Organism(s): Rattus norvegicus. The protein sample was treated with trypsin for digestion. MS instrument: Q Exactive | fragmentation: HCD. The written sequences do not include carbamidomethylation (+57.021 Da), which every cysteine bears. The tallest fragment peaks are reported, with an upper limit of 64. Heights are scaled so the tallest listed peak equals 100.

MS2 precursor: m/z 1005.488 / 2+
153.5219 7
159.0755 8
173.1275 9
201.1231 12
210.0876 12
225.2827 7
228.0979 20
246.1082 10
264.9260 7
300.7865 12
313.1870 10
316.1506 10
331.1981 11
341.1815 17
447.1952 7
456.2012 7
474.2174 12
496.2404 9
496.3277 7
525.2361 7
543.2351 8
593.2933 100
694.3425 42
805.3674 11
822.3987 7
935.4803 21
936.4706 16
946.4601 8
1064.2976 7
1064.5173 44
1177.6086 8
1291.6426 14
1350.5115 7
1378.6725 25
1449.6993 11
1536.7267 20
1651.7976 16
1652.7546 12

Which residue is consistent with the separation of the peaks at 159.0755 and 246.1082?
The gap equals 87.0327 and corresponds to serine (S), which has a residue mass of 87.0320.

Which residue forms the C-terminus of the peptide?
K = lysine.

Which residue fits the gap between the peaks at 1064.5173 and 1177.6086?
That is a gap of 113.0913, so it matches leucine or isoleucine (L/I) (residue mass 113.0841).

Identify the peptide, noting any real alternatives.
ASSIDSASNIELQTPGYEK, probability 99%

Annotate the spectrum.
496.2404 -> y4; 593.2933 -> y5; 694.3425 -> y6; 822.3987 -> y7; 935.4803 -> y8; 1064.5173 -> y9; 1177.6086 -> y10; 1291.6426 -> y11; 1378.6725 -> y12; 1449.6993 -> y13; 1536.7267 -> y14; 1651.7976 -> y15; 159.0755 -> b2; 246.1082 -> b3; 474.2174 -> b5; 946.4601 -> b10; 805.3674 -> y7-NH3; 228.0979 -> b3-H2O; 341.1815 -> b4-H2O; 456.2012 -> b5-H2O; 543.2351 -> b6-H2O; 173.1275 -> int(SI-CO); 201.1231 -> int(SI); 316.1506 -> int(SID)